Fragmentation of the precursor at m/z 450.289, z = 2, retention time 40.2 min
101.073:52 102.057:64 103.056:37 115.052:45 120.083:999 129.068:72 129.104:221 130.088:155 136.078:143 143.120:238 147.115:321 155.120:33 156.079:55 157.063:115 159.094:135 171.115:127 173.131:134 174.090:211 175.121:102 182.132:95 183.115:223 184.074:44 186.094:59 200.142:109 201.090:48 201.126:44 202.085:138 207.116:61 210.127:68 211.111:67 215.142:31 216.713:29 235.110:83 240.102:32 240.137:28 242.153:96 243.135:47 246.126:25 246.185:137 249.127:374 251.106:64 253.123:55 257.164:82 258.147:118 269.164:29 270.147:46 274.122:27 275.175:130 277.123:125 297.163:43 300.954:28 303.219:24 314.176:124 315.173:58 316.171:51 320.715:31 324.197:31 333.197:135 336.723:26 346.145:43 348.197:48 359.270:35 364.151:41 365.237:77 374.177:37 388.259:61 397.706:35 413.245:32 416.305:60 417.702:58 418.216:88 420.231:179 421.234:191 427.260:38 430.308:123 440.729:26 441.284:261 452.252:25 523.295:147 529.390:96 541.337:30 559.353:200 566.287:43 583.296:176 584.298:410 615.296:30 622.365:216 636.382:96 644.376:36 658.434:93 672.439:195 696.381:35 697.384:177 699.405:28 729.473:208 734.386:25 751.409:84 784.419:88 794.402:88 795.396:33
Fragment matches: 147.12 -> y_1; 441.28 -> precursor-H2O++; 129.10 -> y_1-H2O; 559.35 -> y_5; 672.44 -> y_6; 130.09 -> y_1-NH3; 523.30 -> b_5-H2O; 246.19 -> y_2; 314.18 -> internal IEA; 430.31 -> y_4; 200.14 -> a_2; 636.38 -> b_6-H2O; 210.13 -> b_2-H2O; 211.11 -> b_2-NH3; 102.06 -> immonium E; 101.07 -> a_1; 427.26 -> internal IEAI; 359.27 -> y_3; 413.25 -> internal VIEA; 324.20 -> b_3-NH3; 541.34 -> y_5-H2O; 336.72 -> y_6++; 452.25 -> b_4-H2O
Rank 1: QVIEAIVK
Certainty: very high, 99%
PTMs: none
Chemical formula: C41H74N10O12
Protein match: Polyisoprenyl-teichoic acid--peptidoglycan teichoic acid transferase TagU (tagU, A0AAW8R9A5)
Residues: 214-221
Taxon: Carnobacterium divergens
Neutral mass: 898.563 Da
Stretches of unproven order: Q1-V2
Probably co-isolated: NSLYSWK/2 at m/z 449.23, with 202.09 -> b_2; 315.17 -> b_3; 333.20 -> y_2; 420.23 -> y_3; 583.30 -> y_4; 696.38 -> y_5

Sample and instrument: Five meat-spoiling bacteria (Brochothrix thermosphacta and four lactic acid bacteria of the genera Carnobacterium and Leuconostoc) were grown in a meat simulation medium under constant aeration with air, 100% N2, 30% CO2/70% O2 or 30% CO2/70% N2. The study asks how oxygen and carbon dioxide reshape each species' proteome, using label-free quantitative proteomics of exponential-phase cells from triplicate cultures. Recorded for this sample: material: bacterial cells; medium: meat simulation medium; time: exponential growth phase. Peptides were generated by digestion with trypsin. Note that the data were acquired on Q Exactive HF-X with HCD fragmentation.